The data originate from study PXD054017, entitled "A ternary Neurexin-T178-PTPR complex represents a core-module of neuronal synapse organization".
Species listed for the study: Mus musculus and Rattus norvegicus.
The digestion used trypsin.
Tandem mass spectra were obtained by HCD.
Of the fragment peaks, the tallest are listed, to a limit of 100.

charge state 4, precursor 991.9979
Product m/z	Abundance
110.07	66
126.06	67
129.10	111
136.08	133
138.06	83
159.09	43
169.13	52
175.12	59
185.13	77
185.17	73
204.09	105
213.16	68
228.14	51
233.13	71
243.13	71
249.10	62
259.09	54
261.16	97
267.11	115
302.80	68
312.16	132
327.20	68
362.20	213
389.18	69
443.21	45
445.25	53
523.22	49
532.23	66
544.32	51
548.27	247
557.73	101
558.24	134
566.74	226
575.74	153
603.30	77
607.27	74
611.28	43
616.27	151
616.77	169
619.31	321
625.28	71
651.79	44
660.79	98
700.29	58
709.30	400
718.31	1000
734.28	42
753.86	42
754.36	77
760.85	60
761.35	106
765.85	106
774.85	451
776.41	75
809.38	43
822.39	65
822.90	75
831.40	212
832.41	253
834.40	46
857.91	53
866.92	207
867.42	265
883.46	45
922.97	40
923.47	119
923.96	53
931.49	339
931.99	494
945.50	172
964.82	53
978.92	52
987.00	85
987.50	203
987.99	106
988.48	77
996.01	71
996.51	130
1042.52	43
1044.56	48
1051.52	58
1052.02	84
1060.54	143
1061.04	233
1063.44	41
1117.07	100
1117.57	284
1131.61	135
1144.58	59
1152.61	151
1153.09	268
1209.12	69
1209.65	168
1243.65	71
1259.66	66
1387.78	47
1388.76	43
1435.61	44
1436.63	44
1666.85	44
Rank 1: EHSNEHVTESVADLLALEEPVDYKQSVLNVAGETGGK - 0.99
Formula: C170H270N46O63
Calculated monoisotopic mass: 3963.9338 Da
Mass error: +7.2 ppm
Share of listed intensity explained: 72%
Measured neutral mass: 3963.962 Da
Annotated peaks:
261.16	y3+ +GGK
362.20	y4+ +T
548.27	y6+ +GE
619.31	y7+ +A
832.41	y9+ +NV
945.50	y10+ +L
1044.56	y11+ +V
1131.61	y12+ +S
1259.66	y13+ +Q
1387.78	y14+ +K
931.49	y18++
996.01	y19++ +E
1060.54	y20++ +E
1117.07	y21++ +L
1152.61	y22++ +A
1209.12	y23++ +L
267.11	b2+ +EH
734.28	b6+
1063.44	b9+ +VTE
532.23	b9++
575.74	b10++ +S
625.28	b11++ +V
660.79	b12++ +A
1435.61	b13+ +D
718.31	b13++
774.85	b14++ +L
831.40	b15++ +L
866.92	b16++ +A
129.10	y1-H2O+
922.97	y18-NH3++
987.00	y19-H2O++
1051.52	y20-H2O++
1052.02	y20-NH3++
249.10	b2-H2O+
523.22	b9-H2O++
566.74	b10-H2O++
616.27	b11-H2O++
616.77	b11-NH3++
651.79	b12-H2O++
709.30	b13-H2O++
765.85	b14-H2O++
822.39	b15-H2O++
857.91	b16-H2O++
987.50	prec-H2O++++
185.13	internal LA
185.17	internal VL-CO
213.16	internal VL
228.14	internal LN
243.13	internal LE
259.09	internal EE
327.20	internal VLN
443.21	internal ALEE
110.07	H immonium
136.08	Y immonium
867.42	b16++ 13C
931.99	y18++ 13C
996.51	y19++ 13C
1061.04	y20++ 13C